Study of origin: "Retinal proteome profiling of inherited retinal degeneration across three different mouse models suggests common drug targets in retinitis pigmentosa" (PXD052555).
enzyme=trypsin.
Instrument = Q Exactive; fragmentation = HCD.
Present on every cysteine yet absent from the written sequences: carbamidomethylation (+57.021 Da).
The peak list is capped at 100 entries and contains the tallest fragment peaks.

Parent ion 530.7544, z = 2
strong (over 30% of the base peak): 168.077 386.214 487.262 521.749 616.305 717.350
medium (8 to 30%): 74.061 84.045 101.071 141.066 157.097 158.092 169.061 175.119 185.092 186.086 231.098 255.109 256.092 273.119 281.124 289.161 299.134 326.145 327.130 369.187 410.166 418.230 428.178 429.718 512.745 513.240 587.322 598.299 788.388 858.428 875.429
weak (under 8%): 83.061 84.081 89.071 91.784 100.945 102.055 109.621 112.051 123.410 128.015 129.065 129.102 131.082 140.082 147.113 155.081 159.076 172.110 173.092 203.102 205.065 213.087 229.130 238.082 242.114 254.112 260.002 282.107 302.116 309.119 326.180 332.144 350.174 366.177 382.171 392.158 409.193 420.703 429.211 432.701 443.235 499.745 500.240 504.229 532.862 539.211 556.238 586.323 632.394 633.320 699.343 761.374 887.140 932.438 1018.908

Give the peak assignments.
imm(T) = 74.061 | imm(E-H2O) = 84.045 | a1+ = 101.071 | imm(E) = 102.055 | SA-CO internal = 131.082 | SA-H2O internal = 141.066 | PG internal = 155.081 | a2+ = 158.092 | SA internal = 159.076 | b2-H2O+ = 168.077 | b2-NH3+ = 169.061 | AT internal = 173.092 | y1+ = 175.119 | b2+ = 186.086 | TE-CO internal = 203.102 | TE-H2O internal = 213.087 | TE internal = 231.098 | b3-H2O+ = 255.109 | b3-NH3+ = 256.092 | b3+ = 273.119 | y3+ = 289.161 | b4-H2O+ = 326.145 | b4-NH3+ = 327.130 | TET internal = 332.144 | y7-H2O++ = 350.174 | y4-NH3+ = 369.187 | y4+ = 386.214 | b5-NH3+ = 428.178 | y9-H2O++ = 429.211 | y5+ = 487.262 | prec-H2O++ = 521.749 | b6-H2O+ = 556.238 | y6-H2O+ = 598.299 | y6+ = 616.305 | y7-H2O+ = 699.343 | y7+ = 717.350 | y8+ = 788.388 | y9+ = 875.429 | y10+ = 932.438

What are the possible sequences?
QGSATETPGGR 99%

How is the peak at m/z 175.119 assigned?
The peak at m/z 175.119 is the ion y1+, which here means the last residue (R), charge 1+.

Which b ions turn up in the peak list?
b2 and b3.

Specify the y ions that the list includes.
y1, y3, y4, y5, y6, y7, y8, y9 and y10.